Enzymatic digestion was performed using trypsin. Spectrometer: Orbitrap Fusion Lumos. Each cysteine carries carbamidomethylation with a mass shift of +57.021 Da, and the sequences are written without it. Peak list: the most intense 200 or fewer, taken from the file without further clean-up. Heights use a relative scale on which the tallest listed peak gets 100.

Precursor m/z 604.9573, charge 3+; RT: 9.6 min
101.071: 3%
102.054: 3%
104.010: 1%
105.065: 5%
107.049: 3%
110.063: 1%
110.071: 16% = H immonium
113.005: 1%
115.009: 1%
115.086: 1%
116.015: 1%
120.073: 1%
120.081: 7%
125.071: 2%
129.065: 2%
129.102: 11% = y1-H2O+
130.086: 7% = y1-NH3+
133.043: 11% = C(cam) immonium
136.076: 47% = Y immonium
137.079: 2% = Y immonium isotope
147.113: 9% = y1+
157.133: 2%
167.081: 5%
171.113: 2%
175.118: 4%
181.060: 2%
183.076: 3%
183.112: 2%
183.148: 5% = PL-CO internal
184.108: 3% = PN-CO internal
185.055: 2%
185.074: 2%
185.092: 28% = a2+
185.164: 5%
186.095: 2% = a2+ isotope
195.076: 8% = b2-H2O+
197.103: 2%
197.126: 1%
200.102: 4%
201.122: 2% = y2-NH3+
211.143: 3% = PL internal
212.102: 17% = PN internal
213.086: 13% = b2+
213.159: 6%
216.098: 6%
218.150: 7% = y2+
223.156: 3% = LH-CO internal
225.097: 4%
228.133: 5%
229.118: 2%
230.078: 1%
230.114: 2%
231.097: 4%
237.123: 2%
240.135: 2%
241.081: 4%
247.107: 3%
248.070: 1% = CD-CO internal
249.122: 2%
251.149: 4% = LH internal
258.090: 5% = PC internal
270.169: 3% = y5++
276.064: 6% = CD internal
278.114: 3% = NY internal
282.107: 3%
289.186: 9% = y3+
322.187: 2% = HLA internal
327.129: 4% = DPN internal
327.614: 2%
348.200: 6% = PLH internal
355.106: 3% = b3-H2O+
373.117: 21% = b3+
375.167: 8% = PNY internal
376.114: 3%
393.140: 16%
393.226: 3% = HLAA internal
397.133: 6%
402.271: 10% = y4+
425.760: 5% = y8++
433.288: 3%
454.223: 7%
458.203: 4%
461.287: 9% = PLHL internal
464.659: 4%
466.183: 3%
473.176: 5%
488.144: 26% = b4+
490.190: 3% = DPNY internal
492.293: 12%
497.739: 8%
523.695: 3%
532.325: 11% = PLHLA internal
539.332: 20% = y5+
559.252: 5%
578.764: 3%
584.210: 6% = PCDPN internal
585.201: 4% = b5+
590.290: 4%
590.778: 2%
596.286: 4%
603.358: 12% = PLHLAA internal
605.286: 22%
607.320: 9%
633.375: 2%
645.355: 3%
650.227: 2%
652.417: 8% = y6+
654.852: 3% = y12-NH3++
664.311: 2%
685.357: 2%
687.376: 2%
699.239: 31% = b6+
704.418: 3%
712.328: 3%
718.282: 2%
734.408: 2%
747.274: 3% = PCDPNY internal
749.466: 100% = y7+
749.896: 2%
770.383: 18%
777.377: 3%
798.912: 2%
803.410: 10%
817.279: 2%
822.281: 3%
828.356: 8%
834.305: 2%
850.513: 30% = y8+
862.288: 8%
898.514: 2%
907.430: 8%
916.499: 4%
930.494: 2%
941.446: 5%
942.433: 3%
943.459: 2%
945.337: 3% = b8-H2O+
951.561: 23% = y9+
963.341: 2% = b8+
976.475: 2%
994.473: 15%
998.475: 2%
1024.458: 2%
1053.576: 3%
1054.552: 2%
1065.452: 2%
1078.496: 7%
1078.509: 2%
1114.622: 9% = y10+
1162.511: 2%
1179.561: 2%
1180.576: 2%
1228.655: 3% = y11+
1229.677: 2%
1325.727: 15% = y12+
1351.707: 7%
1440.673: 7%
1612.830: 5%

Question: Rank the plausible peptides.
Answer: DPCDPNYTTPLHLAAK, probability 98%